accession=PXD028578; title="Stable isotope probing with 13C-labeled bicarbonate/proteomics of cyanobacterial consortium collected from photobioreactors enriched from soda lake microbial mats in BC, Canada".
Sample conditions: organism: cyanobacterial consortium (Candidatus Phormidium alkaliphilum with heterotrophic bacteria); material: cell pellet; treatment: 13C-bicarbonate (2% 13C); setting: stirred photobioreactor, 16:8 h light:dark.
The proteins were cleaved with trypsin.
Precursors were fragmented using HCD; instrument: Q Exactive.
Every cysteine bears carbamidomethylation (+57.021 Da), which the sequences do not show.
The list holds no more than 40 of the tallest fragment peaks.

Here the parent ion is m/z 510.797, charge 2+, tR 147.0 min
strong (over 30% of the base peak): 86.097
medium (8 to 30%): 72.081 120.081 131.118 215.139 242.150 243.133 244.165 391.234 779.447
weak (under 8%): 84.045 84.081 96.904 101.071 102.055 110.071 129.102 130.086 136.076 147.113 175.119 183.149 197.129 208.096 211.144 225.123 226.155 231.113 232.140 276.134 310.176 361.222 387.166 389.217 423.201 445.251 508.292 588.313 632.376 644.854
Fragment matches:
86.097	imm(L/I)
244.165	y(2)
242.150	b(2)
391.234	y(3)
120.081	imm(F)
779.447	y(7)
225.123	b(2)-NH3
129.102	y(1)-H2O
147.113	y(1)
84.081	imm(K-NH3)
389.217	b(3)
632.376	y(6)
361.222	a(3)
276.134	internal QF
226.155	y(2)-H2O
84.045	imm(Q-NH3)
130.086	y(1)-NH3
101.071	imm(Q)
Leading candidate: IQFGAIFPK (0.99)
PTMs: none | Formula: C51H77N11O11 | Calculated monoisotopic mass: 1019.5804 Da | Matched intensity: 67% | Cleavages seen: 5 of 8 | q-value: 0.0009 | Peptide ends: one end was not made by the enzyme